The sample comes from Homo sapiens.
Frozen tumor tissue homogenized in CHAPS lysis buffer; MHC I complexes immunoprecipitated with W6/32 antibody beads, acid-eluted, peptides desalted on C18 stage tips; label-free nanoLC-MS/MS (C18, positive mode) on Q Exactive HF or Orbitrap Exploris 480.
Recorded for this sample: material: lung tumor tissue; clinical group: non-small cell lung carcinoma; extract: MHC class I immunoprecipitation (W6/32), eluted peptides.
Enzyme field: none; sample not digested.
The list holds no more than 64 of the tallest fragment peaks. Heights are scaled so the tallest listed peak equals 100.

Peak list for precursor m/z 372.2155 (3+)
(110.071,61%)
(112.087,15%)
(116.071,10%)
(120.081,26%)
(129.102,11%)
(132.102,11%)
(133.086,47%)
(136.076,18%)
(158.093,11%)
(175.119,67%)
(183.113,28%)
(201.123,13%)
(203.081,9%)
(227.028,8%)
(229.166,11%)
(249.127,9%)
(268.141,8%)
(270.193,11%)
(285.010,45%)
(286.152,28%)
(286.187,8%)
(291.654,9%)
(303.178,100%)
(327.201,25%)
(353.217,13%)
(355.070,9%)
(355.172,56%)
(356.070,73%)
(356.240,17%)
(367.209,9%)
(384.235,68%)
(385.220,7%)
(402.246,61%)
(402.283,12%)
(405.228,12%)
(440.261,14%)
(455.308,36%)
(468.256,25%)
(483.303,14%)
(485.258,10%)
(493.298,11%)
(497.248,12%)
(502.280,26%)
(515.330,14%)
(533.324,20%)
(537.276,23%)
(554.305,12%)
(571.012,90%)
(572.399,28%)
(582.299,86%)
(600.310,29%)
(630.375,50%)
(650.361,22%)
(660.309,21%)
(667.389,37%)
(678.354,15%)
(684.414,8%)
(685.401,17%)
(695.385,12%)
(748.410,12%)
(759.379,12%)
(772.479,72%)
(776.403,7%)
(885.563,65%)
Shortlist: {"ESRLNLVQR": 0.99}
Modified residues: none; Molecular formula: C46H83N17O15; Error: -0.7 ppm; Explained intensity: 32%
Ion assignments:
112.087	immonium R-NH3
158.093	y1-NH3
175.119	y1
286.152	y2-NH3
291.654	b5-H2O++
303.178	y2
327.201	int(NLV)
355.172	b3-H2O
385.220	y3-NH3
402.246	y3
468.256	b4-H2O
493.298	y8++
515.330	y4
582.299	b5-H2O
600.310	b5
695.385	b6-H2O
Apparently also in the isolation window: RINVPMVRK (3+), giving b2 270.193, b3 384.235, y3 402.283, b4 483.303, y4 533.324, y5 630.375